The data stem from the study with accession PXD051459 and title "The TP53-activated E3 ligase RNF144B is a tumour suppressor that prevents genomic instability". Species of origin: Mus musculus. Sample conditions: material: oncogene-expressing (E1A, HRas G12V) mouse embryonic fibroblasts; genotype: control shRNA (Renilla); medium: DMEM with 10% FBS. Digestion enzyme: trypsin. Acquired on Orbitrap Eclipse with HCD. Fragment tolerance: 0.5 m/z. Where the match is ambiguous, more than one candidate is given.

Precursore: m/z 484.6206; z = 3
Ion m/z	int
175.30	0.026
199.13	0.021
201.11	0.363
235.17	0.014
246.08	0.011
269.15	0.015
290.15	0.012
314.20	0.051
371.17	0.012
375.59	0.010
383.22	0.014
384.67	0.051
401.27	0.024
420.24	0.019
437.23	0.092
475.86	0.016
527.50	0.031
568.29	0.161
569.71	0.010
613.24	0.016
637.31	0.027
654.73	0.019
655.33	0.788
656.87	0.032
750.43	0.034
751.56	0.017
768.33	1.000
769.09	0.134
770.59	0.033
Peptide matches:
1. AARERAIVPLEAR	90%
Modifications: none
Bond coverage: 3 of 12
From protein: Transcription elongation regulator 1 (Tcerg1, Q8CGF7)
Protein positions: 652-664
Measured neutral mass: 1450.840 Da
Order not shown by the fragments: R3-I7, V8-A12
Peak identities: {"y1": 175.30, "b7++": 384.67, "y11+++": 437.23, "y5-NH3 or y10-H2O++": 568.29, "b6-H2O": 637.31, "b6 or y11++": 655.33, "b7-H2O": 750.43, "b7-H2O M+1": 751.56, "b7": 768.33}